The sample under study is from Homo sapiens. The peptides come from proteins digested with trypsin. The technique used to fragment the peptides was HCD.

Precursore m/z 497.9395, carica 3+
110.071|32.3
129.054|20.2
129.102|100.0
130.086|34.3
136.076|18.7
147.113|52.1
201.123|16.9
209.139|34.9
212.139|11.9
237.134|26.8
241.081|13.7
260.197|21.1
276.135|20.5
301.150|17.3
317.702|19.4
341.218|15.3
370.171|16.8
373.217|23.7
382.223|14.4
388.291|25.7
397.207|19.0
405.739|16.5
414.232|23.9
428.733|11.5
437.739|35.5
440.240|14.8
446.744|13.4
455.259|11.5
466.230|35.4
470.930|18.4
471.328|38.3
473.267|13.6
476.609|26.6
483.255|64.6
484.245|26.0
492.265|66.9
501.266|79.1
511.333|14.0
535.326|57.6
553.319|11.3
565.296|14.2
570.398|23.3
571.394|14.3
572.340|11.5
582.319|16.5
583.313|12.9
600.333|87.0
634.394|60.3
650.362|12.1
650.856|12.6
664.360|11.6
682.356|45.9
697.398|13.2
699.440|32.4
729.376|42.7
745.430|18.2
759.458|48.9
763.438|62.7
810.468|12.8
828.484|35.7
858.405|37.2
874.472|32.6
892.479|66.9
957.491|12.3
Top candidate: KGDLSVEEVM(+15.99)KIK
Posterior probability: 99%
Elemental formula: C64H114N16O22S
Calculated monoisotopic mass: 1490.8014 Da
Precursor error: -3.2 ppm
Bonds covered: 11 of 12
Protein's organism: Homo sapiens
Observed mass: 1490.797 Da
Residues whose order the peaks leave open: G2-D3
Peaks accounted for: 147.113 -> y1 +K | 260.197 -> y2 +I | 388.291 -> y3 +K | 535.326 -> y4 +M(+15.99) | 634.394 -> y5 +V | 317.702 -> y5++ | 763.438 -> y6 +E | 382.223 -> y6++ | 892.479 -> y7 +E | 446.744 -> y7++ | 682.356 -> y12++ | 301.150 -> b3 +KGD | 414.232 -> b4 +L | 501.266 -> b5 +S | 600.333 -> b6 +V | 729.376 -> b7 +E | 957.491 -> b9 +EV | 129.102 -> y1-H2O | 130.086 -> y1-NH3 | 471.328 -> y4-CH4SO | 570.398 -> y5-CH4SO | 699.440 -> y6-CH4SO | 745.430 -> y6-H2O | 373.217 -> y6-H2O++ | 828.484 -> y7-CH4SO | 874.472 -> y7-H2O | 437.739 -> y7-H2O++ | 650.362 -> y12-CH4SO++ | 397.207 -> b4-NH3 | 483.255 -> b5-H2O | 582.319 -> b6-H2O | 583.313 -> b6-NH3 | 572.340 -> a6 | 476.609 -> precursor-CH4SO+++ | 492.265 -> precursor-NH3+++ | 201.123 -> internal LS | 276.135 -> internal M(+15.99)K